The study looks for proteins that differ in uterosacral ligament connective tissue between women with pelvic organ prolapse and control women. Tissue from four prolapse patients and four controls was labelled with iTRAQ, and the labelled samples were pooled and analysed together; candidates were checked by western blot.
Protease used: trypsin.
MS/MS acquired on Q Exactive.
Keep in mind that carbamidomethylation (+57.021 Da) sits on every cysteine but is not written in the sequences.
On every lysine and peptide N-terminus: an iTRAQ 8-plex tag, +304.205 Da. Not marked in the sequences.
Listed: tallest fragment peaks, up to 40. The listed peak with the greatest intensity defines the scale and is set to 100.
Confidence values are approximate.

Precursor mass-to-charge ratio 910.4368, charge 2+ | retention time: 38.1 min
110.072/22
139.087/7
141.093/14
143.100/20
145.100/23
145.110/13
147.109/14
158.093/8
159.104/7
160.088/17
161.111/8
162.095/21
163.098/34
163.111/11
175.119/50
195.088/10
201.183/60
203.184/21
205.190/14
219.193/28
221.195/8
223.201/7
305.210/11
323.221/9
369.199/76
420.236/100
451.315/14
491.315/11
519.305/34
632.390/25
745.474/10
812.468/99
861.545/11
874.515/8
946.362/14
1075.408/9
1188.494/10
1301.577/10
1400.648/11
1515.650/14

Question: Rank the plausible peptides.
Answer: {"DVLLEACCADGHR": "99%"}

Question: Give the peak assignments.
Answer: 175.119: y1, 369.199: y3, 946.362: y8, 1075.408: y9, 1188.494: y10, 1301.577: y11, 1400.648: y12, 420.236: b1, 519.305: b2, 632.390: b3, 745.474: b4, 874.515: b5, 158.093: y1-NH3, 491.315: a2, 195.088: internal GH, 110.072: imm(H), 305.210: whole tag

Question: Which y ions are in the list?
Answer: y1, y3, y8, y9, y10, y11 and y12.

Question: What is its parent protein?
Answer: Fibulin-1 (FBLN1, P23142), residues 30 to 42.

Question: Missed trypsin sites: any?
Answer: None.